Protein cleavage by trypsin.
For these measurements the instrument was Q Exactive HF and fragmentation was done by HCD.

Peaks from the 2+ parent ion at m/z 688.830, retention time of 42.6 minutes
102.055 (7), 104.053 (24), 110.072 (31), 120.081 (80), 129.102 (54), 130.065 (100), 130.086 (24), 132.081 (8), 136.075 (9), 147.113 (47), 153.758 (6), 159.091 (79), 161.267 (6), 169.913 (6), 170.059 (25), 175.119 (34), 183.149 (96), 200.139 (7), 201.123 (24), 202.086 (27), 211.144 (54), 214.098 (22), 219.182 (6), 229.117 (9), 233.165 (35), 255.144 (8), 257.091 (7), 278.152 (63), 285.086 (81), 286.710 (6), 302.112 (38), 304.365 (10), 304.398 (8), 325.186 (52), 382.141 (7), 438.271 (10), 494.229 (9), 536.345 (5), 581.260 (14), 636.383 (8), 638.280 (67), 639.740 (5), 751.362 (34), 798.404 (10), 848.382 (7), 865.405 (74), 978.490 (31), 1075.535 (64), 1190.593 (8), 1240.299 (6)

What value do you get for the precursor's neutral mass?
1375.645 Da, where the mass equals 2 times (m/z − 1.00728).

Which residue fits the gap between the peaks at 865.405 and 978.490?
Gap of 113.085 observed, consistent with residue mass 113.084 for leucine or isoleucine (L/I).

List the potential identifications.
WDPLNLGSTDMK (confident)

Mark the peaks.
mz,ion
147.113,y1
278.152,y2
494.229,y4
581.260,y5
638.280,y6
751.362,y7
865.405,y8
978.490,y9
1075.535,y10
302.112,b2
129.102,y1-H2O
130.086,y1-NH3
848.382,y8-NH3
183.149,int(PL-CO)
211.144,int(PL)
325.186,int(PLN)
438.271,int(PLNL)
104.053,Imm-M
159.091,Imm-W

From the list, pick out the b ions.
b2.

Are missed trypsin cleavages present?
The peptide contains none.

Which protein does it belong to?
Chlorophyll a-b binding protein, chloroplastic (PCOR1329_LOCUS7461, A0ABN9Q3J6, Prorocentrum cordatum), residues 104 to 115.

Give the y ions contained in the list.
y1, y2, y4, y5, y6, y7, y8, y9 and y10.